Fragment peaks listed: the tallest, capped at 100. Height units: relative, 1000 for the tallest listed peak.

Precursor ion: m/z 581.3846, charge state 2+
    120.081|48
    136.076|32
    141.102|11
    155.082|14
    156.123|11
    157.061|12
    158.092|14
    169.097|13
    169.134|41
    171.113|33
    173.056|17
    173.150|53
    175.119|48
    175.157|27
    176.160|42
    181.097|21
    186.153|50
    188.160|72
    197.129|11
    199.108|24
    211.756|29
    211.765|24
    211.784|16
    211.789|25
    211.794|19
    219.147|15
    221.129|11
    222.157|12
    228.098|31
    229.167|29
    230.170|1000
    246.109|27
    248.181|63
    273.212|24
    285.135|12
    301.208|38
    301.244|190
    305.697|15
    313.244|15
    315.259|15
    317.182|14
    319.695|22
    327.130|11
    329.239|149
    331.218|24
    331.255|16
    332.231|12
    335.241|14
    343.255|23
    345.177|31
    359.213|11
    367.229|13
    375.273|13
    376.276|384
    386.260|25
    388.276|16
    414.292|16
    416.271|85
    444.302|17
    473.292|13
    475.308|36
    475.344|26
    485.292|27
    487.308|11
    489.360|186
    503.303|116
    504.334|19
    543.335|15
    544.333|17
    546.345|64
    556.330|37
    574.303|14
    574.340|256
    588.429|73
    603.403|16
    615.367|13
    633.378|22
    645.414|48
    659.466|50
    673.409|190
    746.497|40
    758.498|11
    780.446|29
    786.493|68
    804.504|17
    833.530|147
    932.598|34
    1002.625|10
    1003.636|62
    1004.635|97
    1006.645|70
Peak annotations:
376.276  y1
489.360  y2
588.429  y3
659.466  y4
746.497  y5
833.530  y6
329.239  b1
416.271  b2
503.303  b3
574.340  b4
673.409  b5
786.493  b6
485.292  b3-H2O
556.330  b4-H2O
301.244  a1
388.276  a2
475.308  a3
546.345  a4
645.414  a5
758.498  a6
171.113  internal AV
228.098  internal SSA-H2O
246.109  internal SSA
345.177  internal SSAV
230.170  intact tag
Candidate peptides:
1. [+229.1629]-VSSAVLK[+229.1629] [confident, 99%]
Molecular formula: C47[13C]8H98N10[15N]2O14; Monoisotopic mass: 1160.7535 Da; Precursor error: +1.0 ppm; Intensity explained: 67%; Cleavages seen: 6 of 6; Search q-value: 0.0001; Observed mass: 1160.755 Da

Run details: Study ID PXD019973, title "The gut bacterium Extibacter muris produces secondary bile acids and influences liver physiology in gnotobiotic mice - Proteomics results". The sample analysed here came from Mus musculus. Mice were colonized from birth with the minimal microbiota Oligo-MM with or without Extibacter muris and fed a low-fat or high-fat diet for eight weeks. Liver proteomes were measured by TMT-labelled untargeted proteomics to assess the effect of E. muris colonization. Conditions of this sample: material: liver. Protease used: trypsin. Run on Q Exactive HF.